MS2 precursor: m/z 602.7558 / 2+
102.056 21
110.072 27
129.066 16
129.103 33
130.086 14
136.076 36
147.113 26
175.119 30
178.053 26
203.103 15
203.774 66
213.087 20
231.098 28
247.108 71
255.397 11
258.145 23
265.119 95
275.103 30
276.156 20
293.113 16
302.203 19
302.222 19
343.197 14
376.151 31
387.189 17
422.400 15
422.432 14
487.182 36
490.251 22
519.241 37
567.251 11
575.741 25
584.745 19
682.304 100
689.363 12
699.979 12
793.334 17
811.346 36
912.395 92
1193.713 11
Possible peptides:
1. EYTEYNEEK	confident, 99%
Molecular formula: C52H73N11O22 | Calculated mass: 1203.4932 Da | Explained intensity: 60% | Bonds covered: 6 of 8
Marked peaks:
- a1, 102.056
- y1-18, 129.103
- y1-17, 130.086
- immonium Y, 136.076
- y1, 147.113
- internal TE-28, 203.103
- internal TE-18, 213.087
- internal TE, 231.098
- y2-18, 258.145
- a2, 265.119
- b2-18, 275.103
- y2, 276.156
- b2, 293.113
- b3-18, 376.151
- y3-18, 387.189
- y4, 519.241
- y5, 682.304
- y6-18, 793.334
- y6, 811.346
- y7, 912.395

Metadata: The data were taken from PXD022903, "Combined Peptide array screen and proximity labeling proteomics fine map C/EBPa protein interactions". Sample origin: Homo sapiens. The sample: strain: NB4; material: cells; extract: neutravidin pulldown of biotinylated proteins; method: BioID, label-free DDA, Q Exactive HF-X. The protein sample was treated with trypsin for digestion. Fragment ions were generated by HCD.